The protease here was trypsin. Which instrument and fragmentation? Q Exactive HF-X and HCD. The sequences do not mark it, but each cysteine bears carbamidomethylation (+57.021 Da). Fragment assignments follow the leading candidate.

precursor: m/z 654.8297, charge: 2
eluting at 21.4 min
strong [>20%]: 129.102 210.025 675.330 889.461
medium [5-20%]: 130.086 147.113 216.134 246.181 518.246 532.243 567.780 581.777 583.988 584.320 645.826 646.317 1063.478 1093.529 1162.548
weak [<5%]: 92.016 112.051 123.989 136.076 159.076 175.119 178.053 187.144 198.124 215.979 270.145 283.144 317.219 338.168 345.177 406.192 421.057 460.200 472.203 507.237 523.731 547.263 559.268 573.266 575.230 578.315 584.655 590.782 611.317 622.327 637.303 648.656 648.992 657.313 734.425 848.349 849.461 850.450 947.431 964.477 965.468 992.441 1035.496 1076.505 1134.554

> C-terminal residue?
Lysine, i.e. K.

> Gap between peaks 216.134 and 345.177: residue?
The gap amounts to 129.043; the matching residue is glutamate (E) at residue mass 129.043.

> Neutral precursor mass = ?
1307.645 Da = 2 × (m/z − 1.00728).

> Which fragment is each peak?
147.113 y1 +K, 246.181 y2 +V, 317.219 y3 +A, 734.425 y6 +RFN, 849.461 y7 +D, 964.477 y8 +D, 1093.529 y9 +E, 547.263 y9++, 611.317 y10++ +K, 216.134 b2 +SK, 345.177 b3 +E, 460.200 b4 +D, 575.230 b5 +D, 992.441 b8 +RFN, 1063.478 b9 +A, 532.243 b9++, 1162.548 b10 +V, 581.777 b10++, 129.102 y1-H2O, 130.086 y1-NH3, 1076.505 y9-NH3, 198.124 b2-H2O, 523.731 b9-NH3++, 573.266 b10-NH3++, 1134.554 a10, 645.826 prec-H2O++, 646.317 prec-NH3++

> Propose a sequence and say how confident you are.
SKEDDRFNAVK (99%)

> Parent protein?
Soluble NSF Attachment Protein (SNAP) Receptor (SNARE) (SNR14, D8LE18), residues 39 to 49.

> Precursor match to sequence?
From the calculated m/z, 654.8308, an error of -1.6 ppm follows.

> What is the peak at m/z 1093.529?
Identity of m/z 1093.529: y9 - the last 9 residues (EDDRFNAVK), charge 1+.